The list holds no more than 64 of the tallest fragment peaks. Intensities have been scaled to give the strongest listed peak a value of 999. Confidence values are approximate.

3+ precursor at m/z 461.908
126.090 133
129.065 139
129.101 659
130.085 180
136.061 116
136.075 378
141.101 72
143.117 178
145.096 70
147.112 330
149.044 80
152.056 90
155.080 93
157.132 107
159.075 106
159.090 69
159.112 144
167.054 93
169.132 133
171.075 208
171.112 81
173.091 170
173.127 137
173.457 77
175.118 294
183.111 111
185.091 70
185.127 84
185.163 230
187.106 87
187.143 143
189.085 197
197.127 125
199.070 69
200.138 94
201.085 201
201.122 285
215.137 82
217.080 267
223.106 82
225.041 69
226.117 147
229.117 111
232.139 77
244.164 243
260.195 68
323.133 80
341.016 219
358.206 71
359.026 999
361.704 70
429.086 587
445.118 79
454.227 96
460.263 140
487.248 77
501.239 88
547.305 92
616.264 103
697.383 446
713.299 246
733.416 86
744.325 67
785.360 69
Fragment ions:
| m/z | ion |
|---|---|
| 129.101 | y1-H2O |
| 130.085 | y1-NH3 |
| 147.112 | y1 |
| 189.085 | a2 |
| 199.070 | b2-H2O |
| 217.080 | b2 |
| 244.164 | y2 |
| 358.206 | y3 |
| 487.248 | y4 |
| 697.383 | y6 |
Top hit: TDLDNKPIENPK
Probability correct: 99%
Modified residues: none; Theoretical neutral mass: 1382.7042 Da; Share of listed intensity explained: 24%; Backbone bonds with an ion: 6 of 11; Measured neutral mass: 1382.702 Da; Order not shown by the fragments: T1-D2, L3-K6, P7-I8

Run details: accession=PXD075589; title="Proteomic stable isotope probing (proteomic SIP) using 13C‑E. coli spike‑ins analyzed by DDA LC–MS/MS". Peptides were produced with trypsin as the protease. Instrument: Orbitrap Fusion (fragmentation by HCD).